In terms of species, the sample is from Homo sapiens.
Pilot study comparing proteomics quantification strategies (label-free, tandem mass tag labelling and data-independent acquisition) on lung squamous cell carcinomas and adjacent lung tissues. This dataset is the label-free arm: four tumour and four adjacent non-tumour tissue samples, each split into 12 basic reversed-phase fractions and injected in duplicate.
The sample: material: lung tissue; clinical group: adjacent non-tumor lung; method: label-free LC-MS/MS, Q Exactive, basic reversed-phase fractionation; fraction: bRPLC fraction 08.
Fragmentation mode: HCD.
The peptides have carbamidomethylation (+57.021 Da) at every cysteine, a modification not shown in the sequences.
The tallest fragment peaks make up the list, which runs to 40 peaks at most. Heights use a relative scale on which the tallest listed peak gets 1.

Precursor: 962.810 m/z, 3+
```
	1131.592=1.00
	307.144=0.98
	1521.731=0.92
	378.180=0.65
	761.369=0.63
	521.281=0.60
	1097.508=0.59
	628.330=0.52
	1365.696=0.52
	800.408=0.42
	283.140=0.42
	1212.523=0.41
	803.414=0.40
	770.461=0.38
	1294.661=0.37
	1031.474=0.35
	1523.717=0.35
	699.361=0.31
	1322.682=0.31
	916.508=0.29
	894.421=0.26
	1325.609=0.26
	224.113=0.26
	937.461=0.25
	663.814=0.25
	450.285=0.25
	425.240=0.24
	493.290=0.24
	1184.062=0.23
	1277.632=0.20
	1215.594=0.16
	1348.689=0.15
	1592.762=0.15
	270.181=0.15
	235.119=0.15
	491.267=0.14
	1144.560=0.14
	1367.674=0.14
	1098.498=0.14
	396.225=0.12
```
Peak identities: 307.144 = y(2); 378.180 = y(3); 491.267 = y(4); 628.330 = y(5); 699.361 = y(6); 800.408 = y(7); 937.461 = y(8); 1097.508 = y(9); 1212.523 = y(10); 1325.609 = y(11); 1521.731 = y(13); 761.369 = y(13)++; 1592.762 = y(14); 270.181 = b(2); 521.281 = b(4); 803.414 = b(7); 916.508 = b(8); 1131.592 = b(11); 1294.661 = b(12); 1365.696 = b(13); 1277.632 = b(12)-NH3; 493.290 = a(4); 235.119 = HP internal; 283.140 = PGQ internal; 396.225 = PGQI internal; 425.240 = PVLD internal
Candidates, best first:
1) [Carbamyl]-ILNHPGQISAGYAPVLDCHTAHIACK 0.99
PTMs: carbamylation on the N-terminus
Formula: C125H196N38O37S2
Share of listed intensity explained: 77%
Bond coverage: 17 of 25
Protein: Elongation factor 1-alpha 1 (EEF1A1, P68104)
Species: Homo sapiens
Observed mass: 2885.408 Da
Order taken from the database: I1-L2, N3-H4, P5-Q7, S9-G11, P14-V15, C25-K26